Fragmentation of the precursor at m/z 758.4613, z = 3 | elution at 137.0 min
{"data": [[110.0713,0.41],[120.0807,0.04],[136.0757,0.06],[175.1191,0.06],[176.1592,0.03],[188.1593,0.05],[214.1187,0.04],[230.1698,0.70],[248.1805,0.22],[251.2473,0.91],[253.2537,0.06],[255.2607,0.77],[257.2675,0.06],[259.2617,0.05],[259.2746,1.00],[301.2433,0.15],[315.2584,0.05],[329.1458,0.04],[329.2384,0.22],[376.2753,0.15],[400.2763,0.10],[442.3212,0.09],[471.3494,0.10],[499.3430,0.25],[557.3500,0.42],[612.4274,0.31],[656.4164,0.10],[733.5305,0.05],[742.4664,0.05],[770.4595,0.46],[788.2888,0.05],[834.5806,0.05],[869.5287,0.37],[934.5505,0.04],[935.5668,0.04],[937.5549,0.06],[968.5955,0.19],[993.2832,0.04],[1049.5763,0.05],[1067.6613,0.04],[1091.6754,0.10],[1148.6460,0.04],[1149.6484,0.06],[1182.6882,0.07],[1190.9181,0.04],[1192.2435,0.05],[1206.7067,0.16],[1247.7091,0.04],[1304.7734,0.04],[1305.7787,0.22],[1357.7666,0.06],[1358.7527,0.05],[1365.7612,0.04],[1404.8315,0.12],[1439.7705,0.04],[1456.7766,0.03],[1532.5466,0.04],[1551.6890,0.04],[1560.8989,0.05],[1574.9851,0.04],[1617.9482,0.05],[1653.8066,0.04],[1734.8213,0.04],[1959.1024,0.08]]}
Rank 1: (+229.16)-VLDVNVVVDQETK(+229.16)K(+229.16)
Assignment confidence: 0.99
Modifications: a TMT 6/10/11-plex tag on the N-terminus, a TMT 6/10/11-plex tag on K13 and a TMT 6/10/11-plex tag on K14
Formula: C93[13C]12H180N21[15N]3O30
Theoretical neutral mass: 2272.3611 Da
Intensity explained: 40%
Cleavages seen: 12 of 13
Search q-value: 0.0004
Precursor neutral mass: 2272.362 Da
Residues whose order the peaks leave open: Q10-E11
Interpreted peaks: 376.2753 is y1 | 733.5305 is y2 | 834.5806 is y3 | 1091.6754 is y5 | 1206.7067 is y6 | 1305.7787 is y7 | 1404.8315 is y8 | 1617.9482 is y10 | 329.2384 is b1 | 442.3212 is b2 | 557.3500 is b3 | 656.4164 is b4 | 770.4595 is b5 | 869.5287 is b6 | 968.5955 is b7 | 1067.6613 is b8 | 1182.6882 is b9 | 301.2433 is a1 | 742.4664 is a5 | 329.1458 is int(DVN) | 230.1698 is cleaved tag

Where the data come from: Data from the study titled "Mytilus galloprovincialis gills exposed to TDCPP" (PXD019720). The sample analysed here came from Mytilus galloprovincialis. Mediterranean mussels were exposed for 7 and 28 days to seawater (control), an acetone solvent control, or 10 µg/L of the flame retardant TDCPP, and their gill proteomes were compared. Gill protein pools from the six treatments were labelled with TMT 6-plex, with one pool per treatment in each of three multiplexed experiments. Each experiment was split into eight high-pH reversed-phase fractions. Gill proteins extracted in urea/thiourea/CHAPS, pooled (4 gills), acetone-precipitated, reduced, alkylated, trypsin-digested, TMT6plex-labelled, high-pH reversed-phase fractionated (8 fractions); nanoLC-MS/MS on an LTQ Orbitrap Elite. Experimental condition: run type: fraction series; material: gills; mixed conditions: control, solvent control (acetone) and TDCPP 10 µg/L at 7 and 28 days; extract: high pH reversed-phase peptide fraction; fraction: fraction 5. The protease used was trypsin. Spectrometer: LTQ Orbitrap Elite.